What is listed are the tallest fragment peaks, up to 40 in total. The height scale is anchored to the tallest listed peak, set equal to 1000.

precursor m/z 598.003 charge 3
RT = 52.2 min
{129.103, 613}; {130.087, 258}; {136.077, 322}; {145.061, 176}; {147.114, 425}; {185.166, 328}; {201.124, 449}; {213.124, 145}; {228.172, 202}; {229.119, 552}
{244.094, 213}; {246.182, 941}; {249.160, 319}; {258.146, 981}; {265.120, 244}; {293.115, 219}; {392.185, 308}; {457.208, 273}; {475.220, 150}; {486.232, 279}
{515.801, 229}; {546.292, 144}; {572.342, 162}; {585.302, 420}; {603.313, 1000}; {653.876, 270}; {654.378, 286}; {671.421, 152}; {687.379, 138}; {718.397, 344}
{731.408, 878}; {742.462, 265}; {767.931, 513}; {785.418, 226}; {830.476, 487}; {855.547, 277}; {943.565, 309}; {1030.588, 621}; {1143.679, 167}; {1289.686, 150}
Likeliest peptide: SGIVEYLSLVKGGQDVK, probability 0.99
PTMs: none | Chemical formula: C80H134N20O26 | Monoisotopic mass: 1790.9778 Da | Intensity explained: 81% | Bonds covered: 13 of 16 | Source protein: DNA primase small subunit (PRIM1, P49642) | Organism: Homo sapiens | Measured neutral mass: 1790.987 Da | Order taken from the database: S1-G2, G13-D15
Ions assigned: 147.114 y1, 246.182 y2, 546.292 y5, 603.313 y6, 731.408 y7, 830.476 y8, 943.565 y9, 1030.588 y10, 515.801 y10²⁺, 1143.679 y11, 572.342 y11²⁺, 653.876 y12²⁺, 718.397 y13²⁺, 767.931 y14²⁺, 145.061 b2, 258.146 b3, 129.103 y1-H2O, 130.087 y1-NH3, 228.172 y2-H2O, 585.302 y6-H2O, 201.124 internal LS, 229.119 internal VE, 244.094 internal QD, 265.120 internal EY-CO, 293.115 internal EY, 392.185 internal VEY, 136.077 immonium Y, 654.378 y12²⁺ iso1

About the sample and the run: The sample analysed here came from Homo sapiens. Protease: trypsin. Fragmentation was carried out by HCD.